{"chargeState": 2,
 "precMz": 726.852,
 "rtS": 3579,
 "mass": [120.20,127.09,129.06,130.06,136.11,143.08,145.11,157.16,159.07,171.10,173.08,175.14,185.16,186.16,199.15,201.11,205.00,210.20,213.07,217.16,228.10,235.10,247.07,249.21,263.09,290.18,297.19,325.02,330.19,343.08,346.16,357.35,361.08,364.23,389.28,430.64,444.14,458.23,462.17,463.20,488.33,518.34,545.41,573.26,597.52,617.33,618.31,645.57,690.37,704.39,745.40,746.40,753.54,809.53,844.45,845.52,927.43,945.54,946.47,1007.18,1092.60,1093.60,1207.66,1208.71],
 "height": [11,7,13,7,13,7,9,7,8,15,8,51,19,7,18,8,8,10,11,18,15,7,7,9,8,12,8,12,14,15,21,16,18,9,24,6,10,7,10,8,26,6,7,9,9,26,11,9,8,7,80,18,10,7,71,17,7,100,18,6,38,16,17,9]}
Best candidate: GSTDFTVQEVVDR
Match confidence: confident
Modifications: none
Chemical formula: C61H97N17O24
Calculated monoisotopic mass: 1451.6892 Da
Cleavages seen: 11 of 12
Protein match: Transcriptional regulator, TetR family (MSMEI_4723, I7G658)
Residues: 45-57
Observed mass: 1451.689 Da
Stretches of unproven order: G1-S2
Fragment ions:
ion	m/z
imm. F	120.20
b2-H2O	127.09
b2	145.11
y1-H2O	157.16
y1	175.14
b3-H2O	228.10
y2	290.18
b4-H2O	343.08
b4	361.08
y3	389.28
y4	488.33
y5	617.33
y5+i	618.31
b7-H2O	690.37
y6	745.40
y6+i	746.40
y7	844.45
y7+i	845.52
y8-H2O	927.43
y8	945.54
y8+i	946.47
y9	1092.60
y9+i	1093.60
y10	1207.66
y10+i	1208.71

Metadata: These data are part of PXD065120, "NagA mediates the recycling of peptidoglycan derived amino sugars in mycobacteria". Biological source: Mycolicibacterium smegmatis. The sample: material: whole cells; medium: Middlebrook 7H9; time: mid-exponential phase (OD600 0.8); genotype: nagA deletion mutant. The protease here was trypsin. Acquisition was done on Orbitrap Fusion. The fragment scans are low resolution (about ±0.5 m/z).